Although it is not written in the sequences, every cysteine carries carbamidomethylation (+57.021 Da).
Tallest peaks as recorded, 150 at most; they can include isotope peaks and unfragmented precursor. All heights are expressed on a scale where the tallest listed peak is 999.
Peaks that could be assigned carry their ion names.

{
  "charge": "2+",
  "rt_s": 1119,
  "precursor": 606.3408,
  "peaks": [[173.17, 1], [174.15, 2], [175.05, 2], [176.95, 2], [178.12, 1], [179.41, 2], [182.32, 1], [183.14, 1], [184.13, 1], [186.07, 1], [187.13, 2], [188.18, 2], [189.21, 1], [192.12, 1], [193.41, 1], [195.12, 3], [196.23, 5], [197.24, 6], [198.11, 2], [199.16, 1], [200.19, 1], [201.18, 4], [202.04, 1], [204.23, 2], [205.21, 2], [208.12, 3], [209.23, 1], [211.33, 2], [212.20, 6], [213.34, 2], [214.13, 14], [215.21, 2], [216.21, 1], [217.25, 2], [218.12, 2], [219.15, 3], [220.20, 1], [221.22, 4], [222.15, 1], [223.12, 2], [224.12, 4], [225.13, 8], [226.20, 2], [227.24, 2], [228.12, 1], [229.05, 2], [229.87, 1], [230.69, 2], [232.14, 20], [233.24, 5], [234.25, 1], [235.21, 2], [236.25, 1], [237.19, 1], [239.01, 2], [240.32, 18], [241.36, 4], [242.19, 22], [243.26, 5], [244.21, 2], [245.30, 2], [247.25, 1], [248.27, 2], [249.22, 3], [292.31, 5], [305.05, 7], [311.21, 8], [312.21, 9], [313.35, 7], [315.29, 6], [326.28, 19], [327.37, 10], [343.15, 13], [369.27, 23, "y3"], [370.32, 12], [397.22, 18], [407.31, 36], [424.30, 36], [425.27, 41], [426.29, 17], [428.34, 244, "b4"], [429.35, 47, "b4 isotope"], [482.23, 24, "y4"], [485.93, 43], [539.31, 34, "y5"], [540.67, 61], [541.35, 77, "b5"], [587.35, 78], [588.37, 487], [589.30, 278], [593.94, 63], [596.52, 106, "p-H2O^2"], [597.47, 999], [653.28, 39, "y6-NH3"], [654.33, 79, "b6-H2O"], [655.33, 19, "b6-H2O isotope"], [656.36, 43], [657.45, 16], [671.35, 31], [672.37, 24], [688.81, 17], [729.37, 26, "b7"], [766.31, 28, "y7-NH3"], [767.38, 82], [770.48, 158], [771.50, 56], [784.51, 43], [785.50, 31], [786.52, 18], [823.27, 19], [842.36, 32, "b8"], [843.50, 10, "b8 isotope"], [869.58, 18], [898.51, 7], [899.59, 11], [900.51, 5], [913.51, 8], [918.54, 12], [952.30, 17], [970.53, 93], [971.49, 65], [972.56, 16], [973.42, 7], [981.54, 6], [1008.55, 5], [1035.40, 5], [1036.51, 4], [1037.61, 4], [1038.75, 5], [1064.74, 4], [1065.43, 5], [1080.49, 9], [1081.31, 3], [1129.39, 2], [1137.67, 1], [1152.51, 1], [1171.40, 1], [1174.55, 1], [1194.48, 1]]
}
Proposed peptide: EGKLIMGIGHR with an M+1 precursor
Match confidence: 0.99
Next best: none close
Molecular formula: C52H91N17O14S
Theoretical neutral mass: 1209.6652 Da
Backbone bonds with an ion: 5 of 10
Residues whose order the peaks leave open: E1-L4, G9-R11

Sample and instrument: Species sampled: Xenopus laevis. Experimental condition: material: oocytes; extract: glutathione pull-down, in-gel tryptic digest. Digestion of the proteins employed trypsin. The mass spectrometer was LTQ Orbitrap Velos. Fragment masses are of low resolution, good to about 0.5 m/z.